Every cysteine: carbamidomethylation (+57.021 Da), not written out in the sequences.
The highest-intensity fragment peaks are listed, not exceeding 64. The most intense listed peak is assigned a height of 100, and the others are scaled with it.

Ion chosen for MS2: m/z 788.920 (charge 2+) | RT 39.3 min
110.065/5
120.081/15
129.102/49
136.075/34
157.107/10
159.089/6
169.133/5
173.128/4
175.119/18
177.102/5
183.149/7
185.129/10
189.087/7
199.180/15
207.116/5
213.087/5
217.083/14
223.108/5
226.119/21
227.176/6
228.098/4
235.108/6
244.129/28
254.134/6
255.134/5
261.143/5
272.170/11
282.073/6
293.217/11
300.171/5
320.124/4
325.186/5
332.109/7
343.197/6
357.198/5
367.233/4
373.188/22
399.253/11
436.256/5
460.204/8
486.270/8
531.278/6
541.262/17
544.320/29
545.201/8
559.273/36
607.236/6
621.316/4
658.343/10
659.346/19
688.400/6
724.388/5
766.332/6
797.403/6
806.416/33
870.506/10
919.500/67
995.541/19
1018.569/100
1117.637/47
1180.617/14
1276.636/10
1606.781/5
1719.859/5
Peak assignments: 175.12: y1 +R, 544.32: y4 +LQQ, 659.35: y5 +D, 806.42: y6 +F, 919.50: y7 +L, 1018.57: y8 +V, 1117.64: y9 +V, 217.08: b2 +SE, 332.11: b3 +D, 460.20: b4 +K, 559.27: b5 +V, 658.34: b6 +V, 157.11: y1-18, 541.26: b5-18, 189.09: a2, 531.28: a5, 244.13: internal-DK, 343.20: internal-DKV, 120.08: imm(F)
Peptide call: SEDKVVLFDLQQR
Assignment confidence: 0.99
Other contenders: none close
Monoisotopic mass: 1575.8257 Da
Backbone bonds with an ion: 9 of 12
Measured neutral mass: 1575.825 Da
Order not fixed by the main ion series: S1-E2, L10-Q12

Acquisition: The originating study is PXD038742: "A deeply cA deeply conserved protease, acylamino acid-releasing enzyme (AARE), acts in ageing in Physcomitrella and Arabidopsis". Sample conditions: organism: Physcomitrella patens. The proteins had been digested by trypsin. The peptides were measured on Q Exactive.